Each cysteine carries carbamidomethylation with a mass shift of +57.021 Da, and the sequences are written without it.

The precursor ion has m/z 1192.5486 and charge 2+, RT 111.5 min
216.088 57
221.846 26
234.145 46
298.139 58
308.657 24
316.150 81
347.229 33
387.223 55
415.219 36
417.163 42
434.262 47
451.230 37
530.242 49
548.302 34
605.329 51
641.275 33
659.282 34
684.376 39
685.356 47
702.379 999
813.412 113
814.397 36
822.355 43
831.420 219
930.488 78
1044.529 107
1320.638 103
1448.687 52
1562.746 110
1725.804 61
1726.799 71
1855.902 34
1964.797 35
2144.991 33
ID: LSDVDEYNQEFNVEPGNSLSK [99%]
Precursor mass error: +0.5 ppm
Matched intensity: 92%
Bond coverage: 16 of 20
Observed mass: 2383.083 Da
Residues whose order the peaks leave open: L1-D3, E10-F11, S20-K21
Peak identities: 702.379 is y7, 831.420 is y8, 813.412 is y8-18, 1562.746 is y14, 1044.529 is y10, 1320.638 is y12, 316.150 is b3, 930.488 is y9, 1726.799 is y15 13C, 1725.804 is y15, 298.139 is b3-18, 387.223 is a4, 1448.687 is y13, 605.329 is y6, 530.242 is b5, 685.356 is y7-17, 434.262 is y4, 234.145 is y2, 822.355 is b7, 417.163 is int SDVD, 684.376 is y7-18, 415.219 is b4, 814.397 is y8-17, 548.302 is y5, 659.282 is b6, 347.229 is y3, 641.275 is b6-18

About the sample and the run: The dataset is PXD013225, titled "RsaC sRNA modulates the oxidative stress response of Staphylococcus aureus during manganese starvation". Source species: Staphylococcus aureus. The sample: material: cytoplasmic proteins; method: label-free nanoLC-MS/MS. Proteins were proteolysed with trypsin.